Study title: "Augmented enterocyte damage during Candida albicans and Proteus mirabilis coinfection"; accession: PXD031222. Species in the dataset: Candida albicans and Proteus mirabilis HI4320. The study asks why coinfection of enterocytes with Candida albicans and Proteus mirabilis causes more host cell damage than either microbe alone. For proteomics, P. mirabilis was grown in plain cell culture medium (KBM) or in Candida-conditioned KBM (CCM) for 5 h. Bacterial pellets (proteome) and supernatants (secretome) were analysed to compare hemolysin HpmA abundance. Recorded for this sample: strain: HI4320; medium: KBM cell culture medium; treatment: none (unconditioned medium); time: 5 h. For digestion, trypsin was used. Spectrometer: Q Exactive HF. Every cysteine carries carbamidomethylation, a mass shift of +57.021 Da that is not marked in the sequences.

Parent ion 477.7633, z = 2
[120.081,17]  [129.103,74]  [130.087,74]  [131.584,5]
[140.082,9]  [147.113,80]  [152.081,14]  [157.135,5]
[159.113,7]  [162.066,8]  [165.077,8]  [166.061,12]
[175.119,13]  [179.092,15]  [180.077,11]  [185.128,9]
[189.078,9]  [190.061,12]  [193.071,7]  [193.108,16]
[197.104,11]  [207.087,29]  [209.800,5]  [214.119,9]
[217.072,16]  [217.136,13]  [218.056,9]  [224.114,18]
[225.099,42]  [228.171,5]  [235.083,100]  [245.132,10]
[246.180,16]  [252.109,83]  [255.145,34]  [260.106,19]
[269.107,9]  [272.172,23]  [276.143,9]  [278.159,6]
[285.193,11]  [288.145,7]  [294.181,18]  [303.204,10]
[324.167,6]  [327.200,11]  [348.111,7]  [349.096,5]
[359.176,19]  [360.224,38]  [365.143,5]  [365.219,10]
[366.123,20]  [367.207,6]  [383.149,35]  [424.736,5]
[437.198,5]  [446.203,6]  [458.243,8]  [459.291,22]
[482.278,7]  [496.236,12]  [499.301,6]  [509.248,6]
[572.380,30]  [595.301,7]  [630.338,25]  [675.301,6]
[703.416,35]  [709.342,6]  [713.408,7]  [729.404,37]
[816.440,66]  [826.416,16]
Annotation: 147.113 y1, 246.180 y2, 303.204 y3, 360.224 y4, 459.291 y5, 572.380 y6, 703.416 y7, 252.109 b2, 383.149 b3, 496.236 b4, 595.301 b5, 709.342 b7, 129.103 y1-H2O, 130.087 y1-NH3, 228.171 y2-H2O, 285.193 y3-H2O, 235.083 b2-NH3, 365.143 b3-H2O, 366.123 b3-NH3, 224.114 a2, 214.119 internal VGG, 217.136 internal ML-CO, 245.132 internal ML, 269.107 internal HM, 327.200 internal LVGG
Proposed peptide: NHMLVGGVK (confidence 99%)
Elemental formula: C41H71N13O11S
Monoisotopic mass: 953.5117 Da
Precursor mass error: +0.4 ppm
Share of listed intensity explained: 53%
Bond coverage: 7 of 8
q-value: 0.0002
Species: Proteus mirabilis
Order not shown by the fragments: N1-H2